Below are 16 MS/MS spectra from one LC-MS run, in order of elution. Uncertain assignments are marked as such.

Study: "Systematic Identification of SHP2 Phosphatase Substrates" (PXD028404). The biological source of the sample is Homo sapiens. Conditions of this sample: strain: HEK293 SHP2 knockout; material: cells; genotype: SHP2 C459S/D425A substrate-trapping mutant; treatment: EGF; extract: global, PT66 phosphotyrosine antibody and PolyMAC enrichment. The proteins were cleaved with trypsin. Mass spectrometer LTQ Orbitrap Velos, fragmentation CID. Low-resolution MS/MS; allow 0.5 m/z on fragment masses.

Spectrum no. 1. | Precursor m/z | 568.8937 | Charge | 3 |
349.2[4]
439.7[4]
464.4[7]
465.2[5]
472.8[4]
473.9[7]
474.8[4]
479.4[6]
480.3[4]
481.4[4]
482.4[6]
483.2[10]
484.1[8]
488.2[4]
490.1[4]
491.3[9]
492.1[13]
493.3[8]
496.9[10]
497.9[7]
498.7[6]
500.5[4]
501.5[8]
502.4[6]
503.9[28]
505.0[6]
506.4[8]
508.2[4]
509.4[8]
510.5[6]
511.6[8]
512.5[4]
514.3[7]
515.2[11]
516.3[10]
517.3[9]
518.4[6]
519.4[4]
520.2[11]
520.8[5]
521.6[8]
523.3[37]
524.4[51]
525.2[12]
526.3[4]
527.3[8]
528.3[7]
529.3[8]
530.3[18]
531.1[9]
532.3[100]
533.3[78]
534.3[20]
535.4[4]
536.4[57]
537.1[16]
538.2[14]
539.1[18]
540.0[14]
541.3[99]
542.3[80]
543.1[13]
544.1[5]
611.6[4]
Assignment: HEVSAST[Phospho]QST[Phospho]PASSR
Probability correct: 35%
Next best: HEVSASTQS[Phospho]T[Phospho]PASSR, 15%; HEVSAST[Phospho]QS[Phospho]TPASSR, 10%; HEVSAS[Phospho]TQST[Phospho]PASSR, 10%; another sequence or form, 30%
Identified fragments for the leading candidate: 349.2: y3, 524.4: b5, 525.2: b5 isotope, 536.4: precursor-H3PO4^3

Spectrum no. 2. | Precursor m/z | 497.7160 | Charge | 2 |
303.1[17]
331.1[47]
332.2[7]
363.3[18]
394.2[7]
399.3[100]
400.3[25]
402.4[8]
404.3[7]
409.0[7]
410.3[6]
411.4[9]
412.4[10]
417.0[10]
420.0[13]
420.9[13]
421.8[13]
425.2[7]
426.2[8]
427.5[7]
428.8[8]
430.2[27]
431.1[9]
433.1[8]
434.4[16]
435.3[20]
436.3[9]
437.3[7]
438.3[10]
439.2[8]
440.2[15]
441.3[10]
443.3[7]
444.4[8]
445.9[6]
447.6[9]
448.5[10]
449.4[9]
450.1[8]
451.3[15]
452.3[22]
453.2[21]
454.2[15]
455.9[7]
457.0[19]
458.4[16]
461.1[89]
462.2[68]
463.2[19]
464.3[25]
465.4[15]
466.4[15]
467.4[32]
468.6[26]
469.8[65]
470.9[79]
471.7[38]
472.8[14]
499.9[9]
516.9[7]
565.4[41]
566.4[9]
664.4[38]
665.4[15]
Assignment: SY[Phospho]VTTSTR
Probability correct: 75%
Next best: S[Phospho]YVTTSTR, 25%
Protein match: Vimentin (VIM, P08670)
Identified fragments for the leading candidate: 303.1: a2, 331.1: b2, 363.3: y3, 430.2: b3, 431.1: b3 isotope, 464.3: y4, 565.4: y5, 566.4: y5 isotope, 664.4: y6, 665.4: y6 isotope

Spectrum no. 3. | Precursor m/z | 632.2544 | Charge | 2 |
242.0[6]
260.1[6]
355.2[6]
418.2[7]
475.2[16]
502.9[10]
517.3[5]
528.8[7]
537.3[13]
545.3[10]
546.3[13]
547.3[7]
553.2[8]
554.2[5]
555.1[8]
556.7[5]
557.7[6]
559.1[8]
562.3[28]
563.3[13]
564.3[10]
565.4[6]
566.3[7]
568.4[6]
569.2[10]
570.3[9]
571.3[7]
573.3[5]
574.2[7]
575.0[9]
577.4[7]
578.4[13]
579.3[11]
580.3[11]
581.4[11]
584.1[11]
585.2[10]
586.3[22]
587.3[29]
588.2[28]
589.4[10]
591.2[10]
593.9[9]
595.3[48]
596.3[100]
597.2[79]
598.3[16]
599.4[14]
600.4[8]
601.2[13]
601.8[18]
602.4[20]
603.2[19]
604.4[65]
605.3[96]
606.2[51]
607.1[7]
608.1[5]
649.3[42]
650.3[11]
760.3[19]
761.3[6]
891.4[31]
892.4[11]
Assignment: DGSLNQSSGY[Phospho]R
Probability correct: 98%
Mods: phosphorylation on Y10; Share of listed intensity explained: 20%; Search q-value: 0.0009; Protein match: Tyrosine-protein kinase Fyn (FYN, P06241)
Identified fragments: 242.0: b3-H2O, 260.1: b3, 355.2: b4-H2O, 418.2: y2, 475.2: y3, 502.9: y8^2, 546.3: y9^2, 562.3: y4, 563.3: y4 isotope, 575.0: y10^2, 649.3: y5, 650.3: y5 isotope, 760.3: y6-NH3, 891.4: y7, 892.4: y7 isotope

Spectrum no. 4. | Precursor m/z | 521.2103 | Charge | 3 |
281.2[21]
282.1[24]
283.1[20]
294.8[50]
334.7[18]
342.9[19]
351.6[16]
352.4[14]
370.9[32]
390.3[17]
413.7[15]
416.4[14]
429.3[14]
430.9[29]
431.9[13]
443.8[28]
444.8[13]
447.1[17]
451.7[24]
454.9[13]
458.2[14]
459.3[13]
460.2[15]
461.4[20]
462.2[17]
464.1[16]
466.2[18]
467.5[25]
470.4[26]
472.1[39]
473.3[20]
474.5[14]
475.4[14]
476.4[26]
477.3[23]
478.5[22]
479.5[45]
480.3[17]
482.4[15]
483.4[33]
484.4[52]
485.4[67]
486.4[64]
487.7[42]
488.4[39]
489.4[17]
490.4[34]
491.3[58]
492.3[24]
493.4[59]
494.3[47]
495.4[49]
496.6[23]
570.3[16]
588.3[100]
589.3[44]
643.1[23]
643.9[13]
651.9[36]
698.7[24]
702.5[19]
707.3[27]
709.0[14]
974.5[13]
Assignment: MQNHGYENPTY[Phospho]K
Probability correct: 95%
Mods: phosphorylation on Y11; Share of listed intensity explained: 24%; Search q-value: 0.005; Protein match: Amyloid beta precursor like protein 2 (APLP2, Q06481)
Identified fragments: 294.8: y4^2, 390.3: y2, 416.4: y6^2, 430.9: b7^2, 487.7: b8^2, 491.3: y3, 492.3: y3 isotope, 588.3: y4, 589.3: y4 isotope, 651.9: y10^2, 974.5: b8

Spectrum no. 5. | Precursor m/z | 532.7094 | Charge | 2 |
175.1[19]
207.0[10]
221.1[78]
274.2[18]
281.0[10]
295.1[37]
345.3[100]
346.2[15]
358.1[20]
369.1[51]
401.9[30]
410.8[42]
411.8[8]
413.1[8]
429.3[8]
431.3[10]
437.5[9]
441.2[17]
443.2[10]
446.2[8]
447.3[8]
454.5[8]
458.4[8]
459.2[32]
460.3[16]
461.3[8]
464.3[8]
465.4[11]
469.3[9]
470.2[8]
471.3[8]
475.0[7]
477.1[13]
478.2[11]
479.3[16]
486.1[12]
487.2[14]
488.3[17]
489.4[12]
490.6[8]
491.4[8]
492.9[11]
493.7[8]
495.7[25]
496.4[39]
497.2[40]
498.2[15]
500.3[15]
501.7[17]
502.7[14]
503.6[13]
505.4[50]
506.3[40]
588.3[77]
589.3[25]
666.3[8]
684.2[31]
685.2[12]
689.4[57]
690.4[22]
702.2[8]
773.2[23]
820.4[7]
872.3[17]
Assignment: EDMTY[Phospho]AVR
Probability correct: 99%
Mods: phosphorylation on Y5; Share of listed intensity explained: 39%; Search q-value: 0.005; Protein match: Serine/arginine-rich splicing factor 1 (SRSF1, Q07955)
Identified fragments: 175.1: y1, 274.2: y2, 295.1: y4^2, 345.3: y3, 358.1: b3-H2O, 410.8: y6^2, 459.2: b4-H2O or y7-H2O^2, 477.1: b4, 588.3: y4, 589.3: y4 isotope, 689.4: y5, 690.4: y5 isotope, 702.2: b5-H2O, 773.2: b6-H2O, 820.4: y6, 872.3: b7-H2O

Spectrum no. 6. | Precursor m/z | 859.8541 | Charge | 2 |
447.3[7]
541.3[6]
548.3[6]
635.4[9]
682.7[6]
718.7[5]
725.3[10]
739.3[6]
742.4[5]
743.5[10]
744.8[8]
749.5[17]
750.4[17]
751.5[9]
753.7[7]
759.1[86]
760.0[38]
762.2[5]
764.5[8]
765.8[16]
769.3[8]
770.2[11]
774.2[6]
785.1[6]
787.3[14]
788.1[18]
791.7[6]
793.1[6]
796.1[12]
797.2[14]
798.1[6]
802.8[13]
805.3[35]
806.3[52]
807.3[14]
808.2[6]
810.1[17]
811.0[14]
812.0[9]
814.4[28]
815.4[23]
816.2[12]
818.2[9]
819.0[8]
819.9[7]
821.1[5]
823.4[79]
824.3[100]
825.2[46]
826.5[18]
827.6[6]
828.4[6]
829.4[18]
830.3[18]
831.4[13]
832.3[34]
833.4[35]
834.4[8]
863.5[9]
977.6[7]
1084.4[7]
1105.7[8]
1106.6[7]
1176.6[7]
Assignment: DSPY[Phospho]AEINNSTSANR
Probability correct: 55%
Next best: DS[Phospho]PYAEINNSTSANR, 45%
Protein match: Multiple epidermal growth factor-like domains protein 10 (MEGF10, Q96KG7)
Identified fragments for the leading candidate: 447.3: y4, 548.3: y5, 635.4: y6, 725.3: b6-H2O, 749.5: y7, 759.1: y13^2, 863.5: y8, 1084.4: b9, 1105.7: y10, 1106.6: y10 isotope, 1176.6: y11

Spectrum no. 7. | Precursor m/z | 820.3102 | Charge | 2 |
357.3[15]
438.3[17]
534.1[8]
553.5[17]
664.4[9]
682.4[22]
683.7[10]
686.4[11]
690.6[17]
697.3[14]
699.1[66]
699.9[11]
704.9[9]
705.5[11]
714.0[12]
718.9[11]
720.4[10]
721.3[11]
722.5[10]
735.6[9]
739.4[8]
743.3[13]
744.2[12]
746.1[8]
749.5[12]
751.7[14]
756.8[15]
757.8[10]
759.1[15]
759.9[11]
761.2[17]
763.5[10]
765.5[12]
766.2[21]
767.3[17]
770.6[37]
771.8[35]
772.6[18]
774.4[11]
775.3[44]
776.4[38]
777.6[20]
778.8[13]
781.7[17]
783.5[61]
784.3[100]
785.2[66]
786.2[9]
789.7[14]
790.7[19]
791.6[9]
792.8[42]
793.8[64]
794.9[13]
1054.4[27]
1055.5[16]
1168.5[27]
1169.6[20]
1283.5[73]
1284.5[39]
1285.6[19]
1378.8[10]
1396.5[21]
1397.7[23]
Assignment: NEIDNY[Phospho]EEDYQK
Probability correct: 99%
Mods: phosphorylation on Y6; Share of listed intensity explained: 29%; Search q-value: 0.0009; Protein match: Spectrin beta chain, non-erythrocytic 1 (SPTBN1, Q01082)
Identified fragments: 357.3: b3, 438.3: y3, 553.5: y4, 664.4: y5-H2O, 682.4: y5, 699.1: y10^2, 763.5: y11^2, 1054.4: y7, 1055.5: y7 isotope, 1168.5: y8, 1169.6: y8 isotope, 1283.5: y9, 1284.5: y9 isotope, 1396.5: y10, 1397.7: y10 isotope

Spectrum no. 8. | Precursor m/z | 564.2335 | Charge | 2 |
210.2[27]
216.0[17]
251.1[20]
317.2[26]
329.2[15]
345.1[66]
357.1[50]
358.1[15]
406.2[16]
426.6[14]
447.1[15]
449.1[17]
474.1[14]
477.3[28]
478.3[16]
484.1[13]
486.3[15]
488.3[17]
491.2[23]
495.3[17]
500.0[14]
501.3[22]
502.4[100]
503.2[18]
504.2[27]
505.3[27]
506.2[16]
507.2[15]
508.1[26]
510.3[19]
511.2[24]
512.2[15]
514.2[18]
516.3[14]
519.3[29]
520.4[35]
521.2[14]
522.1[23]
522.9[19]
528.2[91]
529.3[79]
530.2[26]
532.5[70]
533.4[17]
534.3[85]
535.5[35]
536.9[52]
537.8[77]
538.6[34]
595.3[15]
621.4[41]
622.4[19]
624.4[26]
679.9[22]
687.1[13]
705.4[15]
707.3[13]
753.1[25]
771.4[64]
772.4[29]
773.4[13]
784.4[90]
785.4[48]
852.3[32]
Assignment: IY[Phospho]FM[Oxidation]AGSSR
Probability correct: 90%
Mods: phosphorylation on Y2 and oxidation on M4; Share of listed intensity explained: 14%; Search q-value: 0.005; Protein match: Endoplasmin (HSP90B1, P14625)
Identified fragments: 329.2: a2, 357.1: b2, 358.1: b2 isotope, 406.2: y4, 477.3: y5, 504.2: b3, 624.4: y6, 771.4: y7, 772.4: y7 isotope

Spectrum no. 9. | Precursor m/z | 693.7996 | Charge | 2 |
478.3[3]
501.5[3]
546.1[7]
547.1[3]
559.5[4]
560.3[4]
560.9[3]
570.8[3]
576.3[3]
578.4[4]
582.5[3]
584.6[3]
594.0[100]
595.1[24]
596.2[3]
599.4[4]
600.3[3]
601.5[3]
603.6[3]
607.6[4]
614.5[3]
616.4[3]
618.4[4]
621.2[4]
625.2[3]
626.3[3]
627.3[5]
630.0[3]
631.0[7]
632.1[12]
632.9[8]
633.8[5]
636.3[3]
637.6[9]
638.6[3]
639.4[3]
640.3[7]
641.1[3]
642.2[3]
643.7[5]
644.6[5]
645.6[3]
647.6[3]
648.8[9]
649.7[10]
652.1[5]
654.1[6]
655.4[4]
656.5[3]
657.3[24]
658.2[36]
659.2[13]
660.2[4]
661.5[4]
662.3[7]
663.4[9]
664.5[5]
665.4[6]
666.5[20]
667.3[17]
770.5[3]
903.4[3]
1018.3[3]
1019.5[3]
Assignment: LSPADDELY[Phospho]QR
Probability correct: 95%
Mods: phosphorylation on Y9; Share of listed intensity explained: 27%; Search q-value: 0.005; Protein match: NADH dehydrogenase [ubiquinone] 1 alpha subcomplex assembly factor 3 (NDUFAF3, Q9BU61)
Identified fragments: 546.1: y3, 547.1: y3 isotope, 594.0: y9^2, 599.4: b6, 637.6: y10^2, 903.4: y6, 1018.3: y7

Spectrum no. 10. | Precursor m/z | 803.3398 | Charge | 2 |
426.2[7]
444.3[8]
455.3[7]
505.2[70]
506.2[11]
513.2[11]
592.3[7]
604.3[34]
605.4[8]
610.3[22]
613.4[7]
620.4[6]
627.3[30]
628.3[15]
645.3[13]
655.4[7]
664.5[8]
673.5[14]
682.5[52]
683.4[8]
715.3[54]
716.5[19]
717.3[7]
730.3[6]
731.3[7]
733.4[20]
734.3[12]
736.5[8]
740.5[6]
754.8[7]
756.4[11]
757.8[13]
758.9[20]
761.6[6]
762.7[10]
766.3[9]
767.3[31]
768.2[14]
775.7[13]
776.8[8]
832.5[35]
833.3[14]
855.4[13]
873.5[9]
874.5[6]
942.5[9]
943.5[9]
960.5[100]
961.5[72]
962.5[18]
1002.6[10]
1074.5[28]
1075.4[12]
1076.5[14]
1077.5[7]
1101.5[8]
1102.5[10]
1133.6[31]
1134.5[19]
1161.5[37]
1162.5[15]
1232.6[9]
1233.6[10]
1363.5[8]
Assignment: EITEGDEVEVY[Phospho]SR
Probability correct: 75%
Next best: EITEGDEVEVYS[Phospho]R, 25%
Protein match: RNA-binding protein FXR2 (FXR2, P51116)
Identified fragments for the leading candidate: 455.3: b4-H2O, 505.2: y3, 506.2: y3 isotope, 604.3: y4, 605.4: y4 isotope, 627.3: b6-H2O, 628.3: b6-H2O isotope, 645.3: b6, 682.5: y11^2, 715.3: y5-H2O, 716.5: y5-H2O isotope, 733.4: y5, 734.3: y5 isotope, 756.4: b7-H2O, 832.5: y6, 833.3: y6 isotope, 855.4: b8-H2O, 873.5: b8, 874.5: b8 isotope, 943.5: y7-H2O, 961.5: y7, 962.5: y7 isotope, 1002.6: b9, 1076.5: y8, 1077.5: y8 isotope, 1101.5: b10, 1133.6: y9, 1134.5: y9 isotope, 1363.5: y11

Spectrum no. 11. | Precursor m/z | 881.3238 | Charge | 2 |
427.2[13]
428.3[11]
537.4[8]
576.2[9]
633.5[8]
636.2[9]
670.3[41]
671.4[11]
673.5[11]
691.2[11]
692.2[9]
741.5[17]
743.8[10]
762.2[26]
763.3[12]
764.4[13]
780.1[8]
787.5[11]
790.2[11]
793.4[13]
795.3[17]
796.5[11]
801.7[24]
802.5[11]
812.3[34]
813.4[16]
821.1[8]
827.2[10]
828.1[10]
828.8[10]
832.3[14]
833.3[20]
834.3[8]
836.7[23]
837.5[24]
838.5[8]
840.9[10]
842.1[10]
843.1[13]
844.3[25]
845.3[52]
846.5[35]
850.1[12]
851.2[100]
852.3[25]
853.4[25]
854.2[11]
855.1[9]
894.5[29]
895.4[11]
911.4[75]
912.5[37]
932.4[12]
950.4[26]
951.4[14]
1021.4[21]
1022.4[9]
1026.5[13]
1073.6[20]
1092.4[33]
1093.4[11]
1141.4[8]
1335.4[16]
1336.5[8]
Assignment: NQAIY[Phospho]AAVDDDDDDAA
Probability correct: 90%
Mods: phosphorylation on Y5; Share of listed intensity explained: 48%; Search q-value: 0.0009; Protein match: Lariat debranching enzyme (DBR1, Q9UK59)
Identified fragments: 427.2: b4, 670.3: b5, 671.4: b5 isotope, 741.5: b6, 795.3: b7-NH3, 796.5: b7-NH3 isotope, 812.3: b7, 813.4: b7 isotope, 851.2: y8, 852.3: y8 isotope, 911.4: b8, 912.5: b8 isotope, 932.4: y9-H2O, 950.4: y9, 951.4: y9 isotope, 1021.4: y10, 1022.4: y10 isotope, 1026.5: b9, 1092.4: y11, 1093.4: y11 isotope, 1141.4: b10, 1335.4: y12, 1336.5: y12 isotope

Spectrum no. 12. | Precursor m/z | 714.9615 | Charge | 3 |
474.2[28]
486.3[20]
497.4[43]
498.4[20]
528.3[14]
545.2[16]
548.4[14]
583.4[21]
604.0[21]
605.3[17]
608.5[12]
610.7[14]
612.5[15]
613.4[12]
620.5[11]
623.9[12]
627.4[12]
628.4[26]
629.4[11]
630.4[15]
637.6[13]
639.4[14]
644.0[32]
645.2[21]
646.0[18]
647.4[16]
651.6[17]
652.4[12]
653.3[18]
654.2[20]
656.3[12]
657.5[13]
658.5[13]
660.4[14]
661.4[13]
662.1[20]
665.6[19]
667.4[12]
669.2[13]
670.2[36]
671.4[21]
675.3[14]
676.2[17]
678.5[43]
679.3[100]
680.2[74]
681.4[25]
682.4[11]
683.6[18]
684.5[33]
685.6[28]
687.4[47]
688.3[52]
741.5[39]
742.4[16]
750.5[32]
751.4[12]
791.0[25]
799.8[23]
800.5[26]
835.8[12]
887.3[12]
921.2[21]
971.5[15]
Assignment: [Acetyl]-MENGAVY[Phospho]SPTTEEDPGPAR
Probability correct: 80%
Next best: [Acetyl]-MENGAVYS[Phospho]PTTEEDPGPAR, 15%
Protein match: CKLF-like MARVEL transmembrane domain-containing protein 6 (CMTM6, Q9NX76)
Identified fragments for the leading candidate: 474.2: b4, 486.3: y9^2, 497.4: y5, 498.4: y5 isotope, 545.2: b5, 612.5: y6, 637.6: b11^2, 741.5: y7, 742.4: y7 isotope, 750.5: y13^2, 887.3: b7, 921.2: y17^2, 971.5: y9

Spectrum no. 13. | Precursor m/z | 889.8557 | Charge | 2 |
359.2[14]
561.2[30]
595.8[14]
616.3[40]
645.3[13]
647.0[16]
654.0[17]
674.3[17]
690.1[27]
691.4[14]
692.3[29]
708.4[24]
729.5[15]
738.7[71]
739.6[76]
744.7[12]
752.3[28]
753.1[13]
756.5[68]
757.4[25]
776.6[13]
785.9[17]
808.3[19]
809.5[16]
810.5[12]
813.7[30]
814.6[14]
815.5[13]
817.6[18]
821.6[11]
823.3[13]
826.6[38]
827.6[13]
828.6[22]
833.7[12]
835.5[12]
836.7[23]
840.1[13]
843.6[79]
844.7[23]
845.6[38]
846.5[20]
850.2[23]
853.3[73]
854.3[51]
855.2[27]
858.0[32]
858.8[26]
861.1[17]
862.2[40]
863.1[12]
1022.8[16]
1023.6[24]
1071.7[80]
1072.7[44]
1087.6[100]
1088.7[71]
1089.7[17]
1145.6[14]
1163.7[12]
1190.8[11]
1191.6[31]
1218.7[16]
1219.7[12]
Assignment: SDDY[Phospho]MPM[Oxidation]SPASVSAPK
Probability correct: 50%
Next best: SDDY[Phospho]M[Oxidation]PMSPASVSAPK, 30%; S[Phospho]DDYMPM[Oxidation]SPASVSAPK, 5%
Protein match: Insulin receptor substrate 2 (IRS2, Q9Y4H2)
Identified fragments for the leading candidate: 561.2: b4, 674.3: b5-H2O, 692.3: b5, 756.5: y8, 757.4: y8 isotope, 843.6: y9, 844.7: y9 isotope, 1087.6: y11, 1088.7: y11 isotope, 1218.7: y12, 1219.7: y12 isotope

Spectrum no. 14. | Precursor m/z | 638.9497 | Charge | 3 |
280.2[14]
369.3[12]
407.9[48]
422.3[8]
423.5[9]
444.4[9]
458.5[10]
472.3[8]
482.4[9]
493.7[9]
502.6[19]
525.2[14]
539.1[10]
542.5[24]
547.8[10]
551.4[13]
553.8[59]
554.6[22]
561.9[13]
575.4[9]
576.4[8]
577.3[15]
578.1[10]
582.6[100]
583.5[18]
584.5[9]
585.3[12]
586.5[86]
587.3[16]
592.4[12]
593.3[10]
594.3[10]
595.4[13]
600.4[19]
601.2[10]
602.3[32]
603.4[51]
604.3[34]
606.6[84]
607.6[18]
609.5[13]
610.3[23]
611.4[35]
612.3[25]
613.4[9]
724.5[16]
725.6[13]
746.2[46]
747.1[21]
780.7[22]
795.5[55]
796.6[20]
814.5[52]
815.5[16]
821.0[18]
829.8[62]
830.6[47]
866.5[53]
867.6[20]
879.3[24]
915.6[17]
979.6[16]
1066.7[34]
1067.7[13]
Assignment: SAVS[Phospho]PDLHITPIY[Phospho]EGR
Probability correct: 95%
Mods: phosphorylation on S4 and phosphorylation on Y13; Share of listed intensity explained: 30%; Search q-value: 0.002; Protein match: Plakophilin-4 (PKP4, Q99569)
Identified fragments: 407.9: y6^2, 444.4: b8^2, 502.6: b10-H3PO4^2, 551.4: b10^2, 586.5: y14^3, 606.6: precursor-H3PO4^3, 746.2: y12^2, 814.5: y6, 815.5: y6 isotope, 829.8: y13^2, 879.3: y14^2, 915.6: y7

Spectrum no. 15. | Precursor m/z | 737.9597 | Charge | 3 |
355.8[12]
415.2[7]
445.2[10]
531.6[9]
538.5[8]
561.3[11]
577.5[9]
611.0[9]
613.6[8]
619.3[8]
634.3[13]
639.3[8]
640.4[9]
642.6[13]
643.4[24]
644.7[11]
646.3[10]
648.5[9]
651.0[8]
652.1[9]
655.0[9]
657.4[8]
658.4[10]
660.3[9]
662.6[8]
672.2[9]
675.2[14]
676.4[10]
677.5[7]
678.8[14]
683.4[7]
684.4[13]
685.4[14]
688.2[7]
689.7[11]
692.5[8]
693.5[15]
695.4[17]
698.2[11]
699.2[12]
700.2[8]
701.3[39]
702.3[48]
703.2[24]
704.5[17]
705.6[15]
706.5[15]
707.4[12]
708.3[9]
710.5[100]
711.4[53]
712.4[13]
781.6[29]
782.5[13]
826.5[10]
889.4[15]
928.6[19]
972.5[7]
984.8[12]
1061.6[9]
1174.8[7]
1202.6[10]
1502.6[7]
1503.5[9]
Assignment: DNDSESDY[Phospho]MFM[Oxidation]APGAGAIPK
Probability correct: 80%
Next best: another sequence or form, 20%
Identified fragments: 355.8: y8^2, 415.2: b4-NH3, 538.5: y11^2 or y6-H2O, 561.3: b5, 613.6: y7, 692.5: y8-H2O, 693.5: y8-NH3, 710.5: y8, 711.4: y8 isotope, 781.6: y9, 782.5: y9 isotope, 826.5: y15^2, 928.6: y10 or b17^2, 984.8: b18^2, 1502.6: b12

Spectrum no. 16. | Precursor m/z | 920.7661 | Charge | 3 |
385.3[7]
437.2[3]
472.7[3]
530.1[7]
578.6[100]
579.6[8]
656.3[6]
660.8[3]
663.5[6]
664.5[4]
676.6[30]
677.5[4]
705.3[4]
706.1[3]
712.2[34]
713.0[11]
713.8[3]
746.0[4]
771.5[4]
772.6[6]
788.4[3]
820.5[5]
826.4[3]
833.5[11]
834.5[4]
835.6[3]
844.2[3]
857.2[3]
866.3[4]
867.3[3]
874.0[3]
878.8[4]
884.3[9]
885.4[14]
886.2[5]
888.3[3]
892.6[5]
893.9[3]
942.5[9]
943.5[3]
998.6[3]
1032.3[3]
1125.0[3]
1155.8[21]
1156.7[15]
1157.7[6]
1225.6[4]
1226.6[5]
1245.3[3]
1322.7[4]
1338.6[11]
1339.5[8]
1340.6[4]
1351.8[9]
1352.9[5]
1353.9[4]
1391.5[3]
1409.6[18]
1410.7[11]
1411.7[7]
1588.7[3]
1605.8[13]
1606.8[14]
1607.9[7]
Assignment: EDPIY[Phospho]DEPEGLAPVPPQGLYDLPR
Probability correct: 90%
Mods: phosphorylation on Y5; Share of listed intensity explained: 66%; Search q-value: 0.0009; Protein match: Docking protein 1 (DOK1, Q99704)
Identified fragments: 385.3: y3, 437.2: b4-H2O, 530.1: y9^2, 578.6: y10^2, 663.5: y5, 676.6: y12^2, 705.3: b12^2, 712.2: y13^2, 833.5: y7, 834.5: y7 isotope, 942.5: b7, 1032.3: y19^2, 1155.8: y10, 1156.7: y10 isotope, 1225.6: b10, 1245.3: b22^2, 1338.6: b11, 1339.5: b11 isotope, 1351.8: y12, 1352.9: y12 isotope, 1409.6: b12, 1410.7: b12 isotope, 1605.8: b14, 1606.8: b14 isotope